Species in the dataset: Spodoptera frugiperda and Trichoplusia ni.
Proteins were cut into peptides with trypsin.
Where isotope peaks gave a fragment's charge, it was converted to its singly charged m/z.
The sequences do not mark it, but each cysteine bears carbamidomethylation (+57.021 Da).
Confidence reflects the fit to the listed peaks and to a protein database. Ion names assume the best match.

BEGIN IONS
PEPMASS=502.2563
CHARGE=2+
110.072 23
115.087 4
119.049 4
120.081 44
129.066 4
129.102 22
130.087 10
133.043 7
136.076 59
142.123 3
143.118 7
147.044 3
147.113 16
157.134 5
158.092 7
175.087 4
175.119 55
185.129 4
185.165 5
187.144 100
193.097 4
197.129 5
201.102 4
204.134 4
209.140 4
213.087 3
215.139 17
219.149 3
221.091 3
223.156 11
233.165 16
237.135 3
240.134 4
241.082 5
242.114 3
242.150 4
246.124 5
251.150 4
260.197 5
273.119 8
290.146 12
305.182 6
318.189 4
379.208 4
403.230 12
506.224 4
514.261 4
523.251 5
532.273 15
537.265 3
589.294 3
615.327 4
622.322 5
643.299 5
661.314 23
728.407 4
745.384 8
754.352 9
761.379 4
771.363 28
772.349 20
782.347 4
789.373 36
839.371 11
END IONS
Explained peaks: 158.09 is y1-NH3+; 175.12 is y1+; 187.14 is a2+; 197.13 is b2-H2O+; 215.14 is b2+; 242.15 is int(LQ); 273.12 is y2-NH3+; 290.15 is y2+; 403.23 is y3+; 514.26 is y4-H2O+; 532.27 is y4+; 643.30 is y5-H2O+; 661.31 is y5+; 771.36 is y6-H2O+; 772.35 is y6-NH3+; 789.37 is y6+
Best candidate: TLQEEIDR, confident, 99%
PTMs: none
Calculated mass: 1002.4982 Da
Precursor mass error: -0.1 ppm
Intensity explained: 48%
Bonds covered: 6 of 7
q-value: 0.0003
Observed mass: 1002.498 Da
Order not shown by the fragments: T1-L2